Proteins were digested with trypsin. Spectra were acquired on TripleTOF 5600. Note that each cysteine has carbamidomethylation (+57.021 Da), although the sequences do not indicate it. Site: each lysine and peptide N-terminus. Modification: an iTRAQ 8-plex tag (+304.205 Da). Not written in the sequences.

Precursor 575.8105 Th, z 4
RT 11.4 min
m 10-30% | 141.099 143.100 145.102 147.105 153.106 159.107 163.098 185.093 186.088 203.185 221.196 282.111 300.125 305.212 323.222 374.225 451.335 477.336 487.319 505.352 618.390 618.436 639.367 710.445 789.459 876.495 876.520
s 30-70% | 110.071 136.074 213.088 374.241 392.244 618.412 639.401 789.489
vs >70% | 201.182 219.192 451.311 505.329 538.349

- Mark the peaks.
  451.31: y1
538.35: y2
639.40: y3
710.45: y4
392.24: b1
505.33: b2
618.41: b3
789.49: b5
876.52: b6
487.32: b2-H2O
477.34: a2
185.09: internal SP
186.09: internal GQ
213.09: internal PD
305.21: whole tag

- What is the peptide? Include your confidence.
  SLLGNSPDSTEGQATSK
Match probability: 99%
Competing matches: nothing close